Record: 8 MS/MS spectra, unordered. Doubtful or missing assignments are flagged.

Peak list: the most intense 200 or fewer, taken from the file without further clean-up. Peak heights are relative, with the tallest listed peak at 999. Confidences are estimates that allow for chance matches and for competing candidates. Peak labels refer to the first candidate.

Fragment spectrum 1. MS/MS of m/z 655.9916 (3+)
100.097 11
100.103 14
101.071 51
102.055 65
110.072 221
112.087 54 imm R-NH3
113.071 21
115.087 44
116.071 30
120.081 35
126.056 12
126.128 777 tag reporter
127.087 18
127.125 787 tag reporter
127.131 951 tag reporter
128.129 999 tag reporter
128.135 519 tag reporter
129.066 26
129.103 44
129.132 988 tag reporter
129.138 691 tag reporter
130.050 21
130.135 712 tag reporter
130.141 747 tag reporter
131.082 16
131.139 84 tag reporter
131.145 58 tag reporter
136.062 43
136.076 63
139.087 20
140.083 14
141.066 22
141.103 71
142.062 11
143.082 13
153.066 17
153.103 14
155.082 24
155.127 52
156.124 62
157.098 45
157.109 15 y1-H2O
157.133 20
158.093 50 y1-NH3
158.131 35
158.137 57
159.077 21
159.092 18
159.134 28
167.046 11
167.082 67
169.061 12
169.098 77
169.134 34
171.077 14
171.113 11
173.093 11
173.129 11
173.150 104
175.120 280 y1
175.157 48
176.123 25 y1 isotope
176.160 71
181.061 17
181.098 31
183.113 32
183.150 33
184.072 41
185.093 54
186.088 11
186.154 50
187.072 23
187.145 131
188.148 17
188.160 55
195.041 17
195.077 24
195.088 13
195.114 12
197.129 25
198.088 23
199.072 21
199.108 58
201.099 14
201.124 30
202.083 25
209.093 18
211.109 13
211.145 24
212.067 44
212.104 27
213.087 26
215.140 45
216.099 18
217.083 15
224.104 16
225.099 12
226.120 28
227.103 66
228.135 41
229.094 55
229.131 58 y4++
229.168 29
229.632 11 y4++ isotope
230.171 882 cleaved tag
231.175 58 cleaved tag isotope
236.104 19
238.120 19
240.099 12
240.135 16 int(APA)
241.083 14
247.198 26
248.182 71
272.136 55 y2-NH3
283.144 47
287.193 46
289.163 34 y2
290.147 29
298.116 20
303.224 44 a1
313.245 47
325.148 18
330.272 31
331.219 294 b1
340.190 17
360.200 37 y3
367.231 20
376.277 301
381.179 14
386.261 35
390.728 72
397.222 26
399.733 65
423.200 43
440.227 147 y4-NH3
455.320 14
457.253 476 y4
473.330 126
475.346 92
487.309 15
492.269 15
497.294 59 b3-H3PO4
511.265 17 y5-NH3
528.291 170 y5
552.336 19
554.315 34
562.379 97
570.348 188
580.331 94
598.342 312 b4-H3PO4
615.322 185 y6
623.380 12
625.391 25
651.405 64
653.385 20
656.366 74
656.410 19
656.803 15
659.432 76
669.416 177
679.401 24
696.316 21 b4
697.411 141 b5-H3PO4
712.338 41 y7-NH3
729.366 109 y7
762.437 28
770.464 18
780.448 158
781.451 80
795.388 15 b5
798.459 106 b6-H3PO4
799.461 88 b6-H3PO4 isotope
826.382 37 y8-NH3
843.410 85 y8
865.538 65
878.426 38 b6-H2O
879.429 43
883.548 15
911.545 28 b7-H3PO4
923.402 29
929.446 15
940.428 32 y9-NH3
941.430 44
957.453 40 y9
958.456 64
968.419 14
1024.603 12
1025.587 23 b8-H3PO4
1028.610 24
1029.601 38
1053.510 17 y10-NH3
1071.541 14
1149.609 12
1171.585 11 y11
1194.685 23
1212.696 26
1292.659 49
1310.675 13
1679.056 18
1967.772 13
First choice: [TMT6plex]-TPS[Phospho]TVTLNNNSAPANR
Probability: 0.60
Alternative assignments: [TMT6plex]-TPST[Phospho]VTLNNNSAPANR [0.35]

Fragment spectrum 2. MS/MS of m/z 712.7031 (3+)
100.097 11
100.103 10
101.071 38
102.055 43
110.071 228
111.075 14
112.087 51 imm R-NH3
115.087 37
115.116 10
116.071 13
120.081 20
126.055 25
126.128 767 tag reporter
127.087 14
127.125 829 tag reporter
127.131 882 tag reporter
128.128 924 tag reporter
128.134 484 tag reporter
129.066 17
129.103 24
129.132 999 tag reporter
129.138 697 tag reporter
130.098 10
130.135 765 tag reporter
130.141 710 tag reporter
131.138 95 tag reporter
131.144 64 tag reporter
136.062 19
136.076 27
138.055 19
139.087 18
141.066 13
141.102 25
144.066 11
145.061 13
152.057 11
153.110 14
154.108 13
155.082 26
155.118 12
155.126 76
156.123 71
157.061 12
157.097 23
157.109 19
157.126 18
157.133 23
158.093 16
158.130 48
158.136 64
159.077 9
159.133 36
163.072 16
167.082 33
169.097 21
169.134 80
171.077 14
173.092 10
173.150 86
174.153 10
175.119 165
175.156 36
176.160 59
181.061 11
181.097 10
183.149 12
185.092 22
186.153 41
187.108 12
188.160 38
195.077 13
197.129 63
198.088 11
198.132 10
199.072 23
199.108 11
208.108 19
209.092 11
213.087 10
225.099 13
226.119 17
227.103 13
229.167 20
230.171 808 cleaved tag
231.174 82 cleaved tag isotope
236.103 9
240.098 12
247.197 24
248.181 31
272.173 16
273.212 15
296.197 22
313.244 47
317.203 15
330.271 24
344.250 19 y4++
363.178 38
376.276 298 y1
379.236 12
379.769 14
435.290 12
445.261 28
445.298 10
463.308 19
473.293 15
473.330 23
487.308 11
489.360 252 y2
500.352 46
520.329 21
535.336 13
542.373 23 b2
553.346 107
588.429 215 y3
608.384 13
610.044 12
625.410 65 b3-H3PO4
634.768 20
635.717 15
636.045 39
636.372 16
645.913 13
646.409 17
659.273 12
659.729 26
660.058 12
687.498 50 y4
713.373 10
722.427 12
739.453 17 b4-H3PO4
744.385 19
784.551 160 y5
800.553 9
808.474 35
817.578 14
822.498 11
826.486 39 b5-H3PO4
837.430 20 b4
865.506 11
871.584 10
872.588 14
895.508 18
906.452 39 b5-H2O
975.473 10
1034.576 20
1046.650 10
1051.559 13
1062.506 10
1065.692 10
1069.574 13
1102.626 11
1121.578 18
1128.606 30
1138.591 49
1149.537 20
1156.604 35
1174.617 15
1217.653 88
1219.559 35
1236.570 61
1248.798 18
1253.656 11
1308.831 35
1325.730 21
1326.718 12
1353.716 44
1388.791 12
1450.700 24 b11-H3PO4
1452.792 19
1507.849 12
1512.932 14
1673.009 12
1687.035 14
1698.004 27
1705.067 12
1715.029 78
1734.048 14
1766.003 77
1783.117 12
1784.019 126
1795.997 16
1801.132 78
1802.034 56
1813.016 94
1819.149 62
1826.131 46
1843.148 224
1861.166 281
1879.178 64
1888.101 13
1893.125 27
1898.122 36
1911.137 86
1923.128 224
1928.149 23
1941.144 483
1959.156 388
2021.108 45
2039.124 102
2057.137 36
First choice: [TMT6plex]-RRT[Phospho]NSSSSS[Phospho]PVVLK[TMT6plex]
Probability: 0.30
Alternative assignments: [TMT6plex]-RRTNSSSS[Phospho]S[Phospho]PVVLK[TMT6plex] [0.10]; [TMT6plex]-RRT[Phospho]NSS[Phospho]SSSPVVLK[TMT6plex] [0.10]; [TMT6plex]-RRTNS[Phospho]SSSS[Phospho]PVVLK[TMT6plex] [0.10]

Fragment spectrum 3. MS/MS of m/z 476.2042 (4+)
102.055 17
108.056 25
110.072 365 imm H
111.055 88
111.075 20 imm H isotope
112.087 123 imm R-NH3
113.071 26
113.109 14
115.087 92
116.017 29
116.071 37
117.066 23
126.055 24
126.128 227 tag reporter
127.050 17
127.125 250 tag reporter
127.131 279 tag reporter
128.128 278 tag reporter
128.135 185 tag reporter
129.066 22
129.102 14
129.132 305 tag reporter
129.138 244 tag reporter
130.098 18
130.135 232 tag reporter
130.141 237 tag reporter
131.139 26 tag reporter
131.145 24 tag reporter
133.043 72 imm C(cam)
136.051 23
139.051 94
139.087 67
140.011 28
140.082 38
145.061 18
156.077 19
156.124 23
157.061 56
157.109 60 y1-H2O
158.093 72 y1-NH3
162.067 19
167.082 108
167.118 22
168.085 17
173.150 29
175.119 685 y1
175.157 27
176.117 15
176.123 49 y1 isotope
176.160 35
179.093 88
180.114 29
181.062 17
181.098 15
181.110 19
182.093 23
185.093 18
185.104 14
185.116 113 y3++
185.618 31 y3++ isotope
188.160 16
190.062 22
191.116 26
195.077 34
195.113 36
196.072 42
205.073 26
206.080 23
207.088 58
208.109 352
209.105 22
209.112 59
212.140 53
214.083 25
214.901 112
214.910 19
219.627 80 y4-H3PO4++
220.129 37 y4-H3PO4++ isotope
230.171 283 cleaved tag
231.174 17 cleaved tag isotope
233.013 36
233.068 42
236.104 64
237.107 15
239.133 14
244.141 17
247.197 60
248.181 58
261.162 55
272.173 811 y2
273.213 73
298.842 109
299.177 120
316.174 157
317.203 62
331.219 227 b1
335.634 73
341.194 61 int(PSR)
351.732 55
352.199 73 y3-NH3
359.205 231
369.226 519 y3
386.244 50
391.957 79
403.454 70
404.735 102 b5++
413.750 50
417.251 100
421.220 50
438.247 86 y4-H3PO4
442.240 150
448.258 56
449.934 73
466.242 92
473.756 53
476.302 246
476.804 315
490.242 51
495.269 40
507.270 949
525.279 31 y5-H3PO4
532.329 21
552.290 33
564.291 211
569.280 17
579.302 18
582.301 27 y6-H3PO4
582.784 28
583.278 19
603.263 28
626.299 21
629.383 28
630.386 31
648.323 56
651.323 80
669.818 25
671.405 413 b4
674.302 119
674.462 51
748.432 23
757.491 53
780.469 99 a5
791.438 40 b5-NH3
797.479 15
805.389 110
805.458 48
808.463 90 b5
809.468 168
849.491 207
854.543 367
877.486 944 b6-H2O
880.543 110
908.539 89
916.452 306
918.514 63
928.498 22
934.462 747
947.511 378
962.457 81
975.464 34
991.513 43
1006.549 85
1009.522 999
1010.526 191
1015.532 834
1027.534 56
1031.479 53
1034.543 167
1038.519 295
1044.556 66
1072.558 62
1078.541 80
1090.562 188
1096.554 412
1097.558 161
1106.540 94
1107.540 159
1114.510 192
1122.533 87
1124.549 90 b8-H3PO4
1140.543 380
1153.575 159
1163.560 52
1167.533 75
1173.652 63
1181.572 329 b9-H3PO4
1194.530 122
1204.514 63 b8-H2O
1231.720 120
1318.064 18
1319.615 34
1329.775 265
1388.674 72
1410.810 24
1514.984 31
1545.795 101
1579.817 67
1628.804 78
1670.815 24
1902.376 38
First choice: [TMT6plex]-TPSRHSC[Carbamidomethyl]S[Phospho]GSS[Phospho]PPR
Probability: 0.45
Alternative assignments: [TMT6plex]-TPSRHSC[Carbamidomethyl]SGS[Phospho]S[Phospho]PPR [0.45]; [TMT6plex]-TPSRHS[Phospho]C[Carbamidomethyl]SGSS[Phospho]PPR [0.05]

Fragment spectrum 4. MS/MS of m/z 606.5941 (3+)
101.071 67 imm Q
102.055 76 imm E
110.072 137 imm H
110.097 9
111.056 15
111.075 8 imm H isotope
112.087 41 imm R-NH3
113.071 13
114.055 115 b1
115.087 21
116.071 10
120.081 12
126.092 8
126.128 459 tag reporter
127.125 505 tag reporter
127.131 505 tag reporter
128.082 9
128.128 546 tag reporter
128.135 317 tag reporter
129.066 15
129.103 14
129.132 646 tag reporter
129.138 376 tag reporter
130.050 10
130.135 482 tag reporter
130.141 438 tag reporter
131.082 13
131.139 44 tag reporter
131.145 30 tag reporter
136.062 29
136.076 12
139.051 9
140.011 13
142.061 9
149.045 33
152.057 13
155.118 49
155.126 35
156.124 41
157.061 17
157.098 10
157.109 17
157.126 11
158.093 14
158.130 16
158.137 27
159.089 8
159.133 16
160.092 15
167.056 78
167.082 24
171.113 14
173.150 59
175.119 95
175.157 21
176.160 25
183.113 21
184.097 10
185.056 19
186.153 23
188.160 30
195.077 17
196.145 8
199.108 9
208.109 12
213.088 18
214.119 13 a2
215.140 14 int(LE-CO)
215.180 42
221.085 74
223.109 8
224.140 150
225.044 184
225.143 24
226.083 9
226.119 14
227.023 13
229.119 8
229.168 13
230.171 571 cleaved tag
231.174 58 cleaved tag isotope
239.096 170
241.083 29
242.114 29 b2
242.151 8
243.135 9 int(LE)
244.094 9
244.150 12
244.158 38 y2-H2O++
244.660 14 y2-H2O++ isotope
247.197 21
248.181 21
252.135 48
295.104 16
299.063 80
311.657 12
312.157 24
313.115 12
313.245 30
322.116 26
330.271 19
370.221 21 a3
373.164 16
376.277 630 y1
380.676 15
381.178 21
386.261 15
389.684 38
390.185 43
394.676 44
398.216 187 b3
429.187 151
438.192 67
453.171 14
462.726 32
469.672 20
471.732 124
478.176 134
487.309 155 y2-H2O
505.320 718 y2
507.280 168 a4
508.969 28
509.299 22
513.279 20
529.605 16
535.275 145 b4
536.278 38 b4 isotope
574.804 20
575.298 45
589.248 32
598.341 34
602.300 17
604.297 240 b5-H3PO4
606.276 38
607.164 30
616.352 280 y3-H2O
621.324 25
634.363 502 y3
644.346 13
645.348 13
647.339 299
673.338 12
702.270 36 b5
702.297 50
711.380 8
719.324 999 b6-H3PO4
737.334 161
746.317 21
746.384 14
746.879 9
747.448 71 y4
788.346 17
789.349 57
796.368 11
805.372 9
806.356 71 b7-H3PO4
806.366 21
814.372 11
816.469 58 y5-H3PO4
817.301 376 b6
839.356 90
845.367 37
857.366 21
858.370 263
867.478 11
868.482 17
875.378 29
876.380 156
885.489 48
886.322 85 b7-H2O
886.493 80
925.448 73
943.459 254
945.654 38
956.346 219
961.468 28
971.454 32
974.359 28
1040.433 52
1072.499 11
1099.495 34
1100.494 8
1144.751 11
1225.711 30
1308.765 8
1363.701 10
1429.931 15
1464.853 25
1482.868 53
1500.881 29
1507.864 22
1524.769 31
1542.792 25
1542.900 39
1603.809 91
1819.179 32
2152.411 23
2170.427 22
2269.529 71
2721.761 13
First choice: [Acetyl]-AQRHS[Phospho]DSS[Phospho]LEEK[TMT6plex]
Probability: 0.95
Alternative assignments: none

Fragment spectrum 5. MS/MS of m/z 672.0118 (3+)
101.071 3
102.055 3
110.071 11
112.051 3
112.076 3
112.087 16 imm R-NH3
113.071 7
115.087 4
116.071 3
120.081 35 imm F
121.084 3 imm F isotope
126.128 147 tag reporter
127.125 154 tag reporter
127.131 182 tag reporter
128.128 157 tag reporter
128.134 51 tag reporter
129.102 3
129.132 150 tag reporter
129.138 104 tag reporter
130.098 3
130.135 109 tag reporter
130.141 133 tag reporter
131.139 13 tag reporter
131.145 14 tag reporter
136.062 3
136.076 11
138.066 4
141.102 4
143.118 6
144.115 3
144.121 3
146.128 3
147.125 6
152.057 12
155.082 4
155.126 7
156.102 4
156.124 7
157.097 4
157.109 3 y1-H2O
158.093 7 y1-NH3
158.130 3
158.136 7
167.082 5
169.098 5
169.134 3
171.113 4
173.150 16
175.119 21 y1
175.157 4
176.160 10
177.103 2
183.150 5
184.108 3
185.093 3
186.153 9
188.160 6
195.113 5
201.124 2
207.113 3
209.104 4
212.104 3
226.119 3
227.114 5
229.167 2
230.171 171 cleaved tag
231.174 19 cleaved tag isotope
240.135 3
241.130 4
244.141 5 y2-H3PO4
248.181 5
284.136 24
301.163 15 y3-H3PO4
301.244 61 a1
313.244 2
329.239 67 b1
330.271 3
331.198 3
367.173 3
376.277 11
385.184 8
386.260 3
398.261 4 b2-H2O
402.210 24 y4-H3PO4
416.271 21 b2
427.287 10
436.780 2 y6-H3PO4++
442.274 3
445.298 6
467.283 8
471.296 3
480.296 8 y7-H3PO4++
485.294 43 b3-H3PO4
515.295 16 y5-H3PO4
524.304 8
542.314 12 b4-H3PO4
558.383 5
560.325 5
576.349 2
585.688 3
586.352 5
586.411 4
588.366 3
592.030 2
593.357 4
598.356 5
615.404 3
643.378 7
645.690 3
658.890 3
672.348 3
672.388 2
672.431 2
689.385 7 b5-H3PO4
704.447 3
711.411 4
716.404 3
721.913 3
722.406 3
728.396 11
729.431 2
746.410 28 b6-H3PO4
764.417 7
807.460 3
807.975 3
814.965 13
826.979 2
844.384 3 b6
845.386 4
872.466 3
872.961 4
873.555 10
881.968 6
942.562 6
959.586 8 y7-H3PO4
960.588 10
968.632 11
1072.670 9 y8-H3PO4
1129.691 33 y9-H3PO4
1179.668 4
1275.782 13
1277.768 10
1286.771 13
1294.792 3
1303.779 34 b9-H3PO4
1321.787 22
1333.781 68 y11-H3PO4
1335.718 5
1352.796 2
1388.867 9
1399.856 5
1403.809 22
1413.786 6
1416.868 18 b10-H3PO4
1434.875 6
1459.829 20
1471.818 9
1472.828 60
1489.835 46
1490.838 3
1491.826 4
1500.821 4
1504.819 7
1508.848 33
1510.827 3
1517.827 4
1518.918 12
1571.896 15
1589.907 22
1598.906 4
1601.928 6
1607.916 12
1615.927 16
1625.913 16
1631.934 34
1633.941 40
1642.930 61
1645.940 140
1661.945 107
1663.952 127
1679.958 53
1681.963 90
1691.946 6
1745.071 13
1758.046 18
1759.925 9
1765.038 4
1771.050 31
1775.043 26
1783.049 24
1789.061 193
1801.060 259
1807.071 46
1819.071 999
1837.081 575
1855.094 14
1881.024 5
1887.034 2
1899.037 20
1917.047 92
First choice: [TMT6plex]-VSS[Phospho]GFGLSK[TMT6plex]LTGS[Phospho]R
Probability: 0.70
Alternative assignments: [TMT6plex]-VSS[Phospho]GFGLSK[TMT6plex]LT[Phospho]GSR [0.15]

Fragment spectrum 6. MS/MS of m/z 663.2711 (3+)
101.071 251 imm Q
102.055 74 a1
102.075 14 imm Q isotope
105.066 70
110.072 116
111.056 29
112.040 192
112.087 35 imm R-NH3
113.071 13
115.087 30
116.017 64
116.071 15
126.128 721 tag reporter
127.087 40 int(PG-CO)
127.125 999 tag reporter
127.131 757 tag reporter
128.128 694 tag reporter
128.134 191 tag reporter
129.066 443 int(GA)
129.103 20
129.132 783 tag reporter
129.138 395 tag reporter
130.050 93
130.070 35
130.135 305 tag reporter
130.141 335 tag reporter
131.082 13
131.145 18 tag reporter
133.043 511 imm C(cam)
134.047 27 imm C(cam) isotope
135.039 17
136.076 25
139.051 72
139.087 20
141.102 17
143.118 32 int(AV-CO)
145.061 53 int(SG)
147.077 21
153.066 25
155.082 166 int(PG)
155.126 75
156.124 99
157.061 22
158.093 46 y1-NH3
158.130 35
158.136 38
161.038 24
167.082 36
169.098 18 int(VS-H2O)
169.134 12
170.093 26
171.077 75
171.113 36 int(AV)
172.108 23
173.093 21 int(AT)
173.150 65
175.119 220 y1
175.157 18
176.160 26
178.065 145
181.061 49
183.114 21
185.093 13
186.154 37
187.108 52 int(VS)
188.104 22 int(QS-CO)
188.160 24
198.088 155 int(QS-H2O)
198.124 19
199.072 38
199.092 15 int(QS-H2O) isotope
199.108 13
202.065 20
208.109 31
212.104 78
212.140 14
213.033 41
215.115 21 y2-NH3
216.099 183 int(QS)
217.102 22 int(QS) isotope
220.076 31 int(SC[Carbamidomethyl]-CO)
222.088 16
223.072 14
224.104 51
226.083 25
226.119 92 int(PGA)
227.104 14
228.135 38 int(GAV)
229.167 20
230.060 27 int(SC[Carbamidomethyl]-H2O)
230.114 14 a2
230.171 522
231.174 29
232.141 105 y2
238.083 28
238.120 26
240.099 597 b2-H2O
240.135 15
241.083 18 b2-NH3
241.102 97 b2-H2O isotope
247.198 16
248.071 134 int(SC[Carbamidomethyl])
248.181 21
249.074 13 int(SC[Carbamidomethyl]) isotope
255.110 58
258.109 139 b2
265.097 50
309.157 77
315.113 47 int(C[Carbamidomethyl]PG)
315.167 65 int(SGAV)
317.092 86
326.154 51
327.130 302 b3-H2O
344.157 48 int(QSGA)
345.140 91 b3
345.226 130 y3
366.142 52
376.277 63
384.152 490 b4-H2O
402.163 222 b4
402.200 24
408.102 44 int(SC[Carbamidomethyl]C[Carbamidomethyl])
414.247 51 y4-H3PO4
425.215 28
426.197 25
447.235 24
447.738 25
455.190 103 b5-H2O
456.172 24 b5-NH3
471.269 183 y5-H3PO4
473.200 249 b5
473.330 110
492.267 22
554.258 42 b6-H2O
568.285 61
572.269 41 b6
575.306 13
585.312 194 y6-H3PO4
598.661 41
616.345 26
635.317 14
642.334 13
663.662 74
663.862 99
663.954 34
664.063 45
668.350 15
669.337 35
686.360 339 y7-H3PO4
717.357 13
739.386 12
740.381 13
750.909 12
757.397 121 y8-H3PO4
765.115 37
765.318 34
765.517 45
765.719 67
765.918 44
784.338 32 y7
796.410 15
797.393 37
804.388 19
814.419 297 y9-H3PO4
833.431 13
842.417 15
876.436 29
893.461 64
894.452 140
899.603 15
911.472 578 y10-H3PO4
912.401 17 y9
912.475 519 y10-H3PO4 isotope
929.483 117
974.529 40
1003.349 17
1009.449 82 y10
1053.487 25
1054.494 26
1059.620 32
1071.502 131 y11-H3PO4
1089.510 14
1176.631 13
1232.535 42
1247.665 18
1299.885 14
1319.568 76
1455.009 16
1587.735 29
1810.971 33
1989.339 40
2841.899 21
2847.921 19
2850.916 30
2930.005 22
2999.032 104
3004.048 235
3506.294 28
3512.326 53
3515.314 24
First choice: [Acetyl]-SQSGAVSC[Carbamidomethyl]C[Carbamidomethyl]PGATNGS[Phospho]LGR
Probability: 0.99
Alternative assignments: none

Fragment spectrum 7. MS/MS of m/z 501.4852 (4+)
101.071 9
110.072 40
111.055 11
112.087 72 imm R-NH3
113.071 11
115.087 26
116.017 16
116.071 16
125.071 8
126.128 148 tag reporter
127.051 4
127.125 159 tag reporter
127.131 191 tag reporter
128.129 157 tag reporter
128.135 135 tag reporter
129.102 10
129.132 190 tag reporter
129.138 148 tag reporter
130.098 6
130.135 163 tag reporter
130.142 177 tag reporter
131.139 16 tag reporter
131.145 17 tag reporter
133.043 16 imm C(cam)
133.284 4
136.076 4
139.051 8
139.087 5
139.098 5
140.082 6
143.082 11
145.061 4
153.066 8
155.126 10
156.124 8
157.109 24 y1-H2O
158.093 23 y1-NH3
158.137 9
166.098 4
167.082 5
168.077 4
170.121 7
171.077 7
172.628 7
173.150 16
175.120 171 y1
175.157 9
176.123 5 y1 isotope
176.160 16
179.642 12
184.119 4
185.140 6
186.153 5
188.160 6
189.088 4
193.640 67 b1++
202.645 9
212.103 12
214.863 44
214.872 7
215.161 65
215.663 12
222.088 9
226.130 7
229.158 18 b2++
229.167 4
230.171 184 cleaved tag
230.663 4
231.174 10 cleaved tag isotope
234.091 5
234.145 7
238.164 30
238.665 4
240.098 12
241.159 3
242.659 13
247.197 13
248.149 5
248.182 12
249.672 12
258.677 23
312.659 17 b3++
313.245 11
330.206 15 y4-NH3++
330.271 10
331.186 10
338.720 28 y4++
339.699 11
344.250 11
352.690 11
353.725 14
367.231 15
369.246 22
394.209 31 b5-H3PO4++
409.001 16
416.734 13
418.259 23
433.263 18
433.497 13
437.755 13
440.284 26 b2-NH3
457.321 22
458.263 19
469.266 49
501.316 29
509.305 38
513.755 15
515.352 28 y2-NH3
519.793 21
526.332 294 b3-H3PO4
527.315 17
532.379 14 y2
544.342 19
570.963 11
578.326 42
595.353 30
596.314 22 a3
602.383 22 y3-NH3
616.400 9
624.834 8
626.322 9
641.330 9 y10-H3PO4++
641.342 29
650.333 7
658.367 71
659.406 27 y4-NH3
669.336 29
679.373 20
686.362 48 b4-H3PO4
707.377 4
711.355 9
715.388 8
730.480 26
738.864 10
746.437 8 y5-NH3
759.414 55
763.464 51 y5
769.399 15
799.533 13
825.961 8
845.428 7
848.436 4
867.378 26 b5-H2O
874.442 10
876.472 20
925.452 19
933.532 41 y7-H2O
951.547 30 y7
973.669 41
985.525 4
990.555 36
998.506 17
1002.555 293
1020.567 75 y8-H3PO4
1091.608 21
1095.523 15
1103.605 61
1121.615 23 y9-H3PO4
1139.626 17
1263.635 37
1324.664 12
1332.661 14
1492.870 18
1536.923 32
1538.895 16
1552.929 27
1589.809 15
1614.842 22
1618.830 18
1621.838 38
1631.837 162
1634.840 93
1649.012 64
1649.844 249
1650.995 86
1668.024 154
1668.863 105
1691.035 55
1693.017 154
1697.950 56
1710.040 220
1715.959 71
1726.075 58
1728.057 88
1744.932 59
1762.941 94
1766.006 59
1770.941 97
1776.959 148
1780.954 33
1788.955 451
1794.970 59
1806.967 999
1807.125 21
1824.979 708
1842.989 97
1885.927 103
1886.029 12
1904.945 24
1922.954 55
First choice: [TMT6plex]-RAS[Phospho]C[Carbamidomethyl]TS[Phospho]STSGSK[TMT6plex]R
Probability: 0.55
Alternative assignments: [TMT6plex]-RAS[Phospho]C[Carbamidomethyl]T[Phospho]SSTSGSK[TMT6plex]R [0.15]; [TMT6plex]-RAS[Phospho]C[Carbamidomethyl]TSS[Phospho]TSGSK[TMT6plex]R [0.10]; [TMT6plex]-RAS[Phospho]C[Carbamidomethyl]TSST[Phospho]SGSK[TMT6plex]R [0.05]

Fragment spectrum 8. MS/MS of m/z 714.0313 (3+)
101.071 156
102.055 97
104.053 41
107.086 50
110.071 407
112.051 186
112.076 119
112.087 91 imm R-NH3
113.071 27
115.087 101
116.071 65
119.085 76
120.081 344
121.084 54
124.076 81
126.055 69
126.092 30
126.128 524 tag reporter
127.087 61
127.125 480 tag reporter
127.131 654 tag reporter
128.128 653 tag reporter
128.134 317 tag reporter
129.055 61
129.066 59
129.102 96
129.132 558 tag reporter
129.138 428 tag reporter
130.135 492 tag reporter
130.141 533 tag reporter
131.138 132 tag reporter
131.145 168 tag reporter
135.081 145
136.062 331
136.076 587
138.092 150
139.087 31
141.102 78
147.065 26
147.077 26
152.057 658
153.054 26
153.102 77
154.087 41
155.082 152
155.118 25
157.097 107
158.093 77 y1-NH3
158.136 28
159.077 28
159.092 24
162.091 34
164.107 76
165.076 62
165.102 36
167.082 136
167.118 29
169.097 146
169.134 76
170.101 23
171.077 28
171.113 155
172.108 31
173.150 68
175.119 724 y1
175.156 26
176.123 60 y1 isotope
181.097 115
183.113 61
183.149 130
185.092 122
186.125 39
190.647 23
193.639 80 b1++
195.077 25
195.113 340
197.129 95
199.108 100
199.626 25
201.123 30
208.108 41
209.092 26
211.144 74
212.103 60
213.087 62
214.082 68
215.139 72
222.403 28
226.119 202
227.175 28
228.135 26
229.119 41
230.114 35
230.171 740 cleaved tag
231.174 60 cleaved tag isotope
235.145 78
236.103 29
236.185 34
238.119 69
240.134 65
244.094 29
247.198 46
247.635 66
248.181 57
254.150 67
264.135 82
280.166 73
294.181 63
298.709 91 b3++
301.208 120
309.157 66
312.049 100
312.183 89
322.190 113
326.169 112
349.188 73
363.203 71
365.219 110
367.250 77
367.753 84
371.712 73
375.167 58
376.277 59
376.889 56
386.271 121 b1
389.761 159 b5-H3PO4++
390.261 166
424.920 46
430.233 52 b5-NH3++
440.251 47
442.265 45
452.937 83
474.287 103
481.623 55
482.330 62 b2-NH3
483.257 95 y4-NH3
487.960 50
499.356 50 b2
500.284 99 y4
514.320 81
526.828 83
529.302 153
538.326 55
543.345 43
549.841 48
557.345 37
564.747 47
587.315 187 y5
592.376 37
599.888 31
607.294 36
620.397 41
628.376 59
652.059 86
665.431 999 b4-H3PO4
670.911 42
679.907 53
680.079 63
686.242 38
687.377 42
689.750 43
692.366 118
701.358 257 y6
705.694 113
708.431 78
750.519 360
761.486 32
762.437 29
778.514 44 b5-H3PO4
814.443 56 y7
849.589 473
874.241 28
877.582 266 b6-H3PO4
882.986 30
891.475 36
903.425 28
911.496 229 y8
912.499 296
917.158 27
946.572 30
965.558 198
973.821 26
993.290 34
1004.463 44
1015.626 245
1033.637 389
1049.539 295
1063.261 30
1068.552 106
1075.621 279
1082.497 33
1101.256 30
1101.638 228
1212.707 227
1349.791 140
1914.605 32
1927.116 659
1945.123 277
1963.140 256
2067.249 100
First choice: [TMT6plex]-RIPS[Phospho]IVSS[Phospho]PLNSPLDR
Probability: 0.75
Alternative assignments: [TMT6plex]-RIPS[Phospho]IVS[Phospho]SPLNSPLDR [0.20]

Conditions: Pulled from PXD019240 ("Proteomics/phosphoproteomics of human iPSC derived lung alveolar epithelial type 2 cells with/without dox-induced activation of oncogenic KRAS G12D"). The sample comes from Homo sapiens. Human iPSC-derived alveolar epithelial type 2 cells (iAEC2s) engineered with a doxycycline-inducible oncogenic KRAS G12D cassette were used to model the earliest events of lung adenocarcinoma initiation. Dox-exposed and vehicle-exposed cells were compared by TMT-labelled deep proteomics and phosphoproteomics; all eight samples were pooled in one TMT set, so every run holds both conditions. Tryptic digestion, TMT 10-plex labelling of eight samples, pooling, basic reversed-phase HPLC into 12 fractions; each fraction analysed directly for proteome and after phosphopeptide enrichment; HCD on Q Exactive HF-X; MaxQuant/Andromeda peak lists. Digested with trypsin. The data come from Q Exactive HF-X. Processing: isotope clusters collapsed and converted to charge 1; other peaks left as measured.